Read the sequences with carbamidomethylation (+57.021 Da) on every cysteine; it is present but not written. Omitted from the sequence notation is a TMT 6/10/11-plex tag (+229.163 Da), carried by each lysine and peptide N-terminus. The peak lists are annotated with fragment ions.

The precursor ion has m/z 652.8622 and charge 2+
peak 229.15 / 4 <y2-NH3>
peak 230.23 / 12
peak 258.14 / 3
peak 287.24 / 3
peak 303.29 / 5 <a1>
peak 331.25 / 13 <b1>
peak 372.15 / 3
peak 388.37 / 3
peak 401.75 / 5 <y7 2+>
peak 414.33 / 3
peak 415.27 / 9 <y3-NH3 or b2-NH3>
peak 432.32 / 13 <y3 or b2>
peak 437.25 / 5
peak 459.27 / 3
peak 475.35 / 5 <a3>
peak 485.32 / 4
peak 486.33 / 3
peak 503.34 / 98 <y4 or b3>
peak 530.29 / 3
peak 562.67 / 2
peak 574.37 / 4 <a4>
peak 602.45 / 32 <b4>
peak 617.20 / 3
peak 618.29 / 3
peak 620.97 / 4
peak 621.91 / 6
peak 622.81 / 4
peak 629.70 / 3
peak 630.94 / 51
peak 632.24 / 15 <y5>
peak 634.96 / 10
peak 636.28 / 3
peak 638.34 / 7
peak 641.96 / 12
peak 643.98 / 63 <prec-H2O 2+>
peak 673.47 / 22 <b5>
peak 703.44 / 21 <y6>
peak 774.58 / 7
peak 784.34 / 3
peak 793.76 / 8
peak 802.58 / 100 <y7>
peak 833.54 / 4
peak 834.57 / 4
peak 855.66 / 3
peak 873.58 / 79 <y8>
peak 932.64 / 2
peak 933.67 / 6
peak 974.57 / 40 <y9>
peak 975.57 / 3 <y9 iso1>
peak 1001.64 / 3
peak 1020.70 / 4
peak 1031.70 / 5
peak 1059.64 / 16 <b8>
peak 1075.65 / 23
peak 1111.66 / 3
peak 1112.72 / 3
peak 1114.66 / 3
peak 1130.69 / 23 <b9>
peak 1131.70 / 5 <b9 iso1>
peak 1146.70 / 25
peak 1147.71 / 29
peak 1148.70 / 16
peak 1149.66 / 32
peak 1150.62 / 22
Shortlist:
- TTAVAEAWAR [near certain, 99%]
Molecular formula: C55[13C]4H94N15[15N]O17
Precursor mass error: +0.8 ppm
Cleavages seen: 7 of 9
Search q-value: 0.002
Protein: Tubulin alpha-1C chain (TUBA1C, Q9BQE3)
Species: Homo sapiens
Neutral mass: 1303.710 Da
Cleavage: one end was not made by the enzyme

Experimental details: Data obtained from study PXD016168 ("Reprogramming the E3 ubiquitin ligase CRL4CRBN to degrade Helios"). Organism: Homo sapiens. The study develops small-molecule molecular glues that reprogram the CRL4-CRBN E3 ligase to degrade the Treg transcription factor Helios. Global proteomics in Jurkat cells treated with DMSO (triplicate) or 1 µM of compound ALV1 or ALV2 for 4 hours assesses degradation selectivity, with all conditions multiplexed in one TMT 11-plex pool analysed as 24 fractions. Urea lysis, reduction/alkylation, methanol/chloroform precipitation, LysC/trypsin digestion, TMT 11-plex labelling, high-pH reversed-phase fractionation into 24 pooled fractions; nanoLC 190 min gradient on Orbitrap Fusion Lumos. Experimental condition: run type: fraction series; strain: Jurkat; material: cells; health: T-cell acute lymphoblastic leukemia cell line; time: 4 hours; tmt channels: vehicle (DMSO) x3, ALV1 1 µM, ALV2 1 µM; fraction: 12. Digested with trypsin. Instrument used: Orbitrap Fusion Lumos. Fragmentation used: CID. Low-resolution MS/MS; allow 0.5 m/z on fragment masses.